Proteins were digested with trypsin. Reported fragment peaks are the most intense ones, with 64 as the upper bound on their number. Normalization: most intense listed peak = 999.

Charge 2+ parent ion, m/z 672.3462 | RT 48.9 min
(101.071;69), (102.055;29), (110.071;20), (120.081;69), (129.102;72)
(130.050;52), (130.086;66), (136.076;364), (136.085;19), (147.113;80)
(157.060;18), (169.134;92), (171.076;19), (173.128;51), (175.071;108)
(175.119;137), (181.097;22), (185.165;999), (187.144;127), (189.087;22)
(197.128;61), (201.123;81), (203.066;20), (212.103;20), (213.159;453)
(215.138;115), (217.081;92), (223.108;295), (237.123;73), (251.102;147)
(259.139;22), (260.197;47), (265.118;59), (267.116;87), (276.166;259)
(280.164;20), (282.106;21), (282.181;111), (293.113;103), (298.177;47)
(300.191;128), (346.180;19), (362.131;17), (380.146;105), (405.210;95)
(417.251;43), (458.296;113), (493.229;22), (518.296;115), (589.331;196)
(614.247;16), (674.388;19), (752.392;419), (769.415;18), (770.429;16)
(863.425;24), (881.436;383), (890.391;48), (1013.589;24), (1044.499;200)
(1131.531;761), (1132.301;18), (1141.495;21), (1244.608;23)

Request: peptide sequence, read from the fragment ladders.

From precursor m/z 672.3462 and charge 2+, the neutral mass comes to 1342.678 Da.

Beginning at water plus a proton (19.018), read the y ions from the C-terminus:
y1 175.119: +156.101 = R
y2 276.166: +101.047 = T
y3 405.210: +129.044 = E
y4 518.296: +113.086 = L/I
y5 589.331: +71.035 = A
y6 752.392: +163.061 = Y
y7 881.436: +129.044 = E
y8 1044.499: +163.063 = Y
y9 1131.531: +87.032 = S
y10 1244.608: +113.077 = L/I
Subtracting the last y ion from MH+: 99.08 = V

The b series is read from the N-terminus and starts from a proton (1.007):
b2 213.159: +212.152 = a gap that fits L/I + V (order open)
b3 300.191: +87.032 = S

Matched peptide: VLSYEYAIETR. Calculated mass: 1342.677 Da. Telling L from I takes more than these masses.

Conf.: confident, 99%
Identified fragments:
- 185.165: a2
- 1131.531: y9
- 213.159: b2
- 752.392: y6
- 881.436: y7
- 136.076: Y immonium
- 223.108: int. SY-CO
- 276.166: y2
- 1044.499: y8
- 589.331: y5
- 251.102: int. SY
- 175.119: y1
- 300.191: b3
- 518.296: y4
- 282.181: b3-H2O
- 380.146: int. SYE
- 293.113: int. YE
- 405.210: y3
- 201.123: int. LS
- 265.118: int. YE-CO
- 173.128: int. LS-CO
- 102.055: E immonium
- 863.425: y7-H2O
- 1244.608: y10
- 259.139: y2-NH3
- 493.229: int. LSYE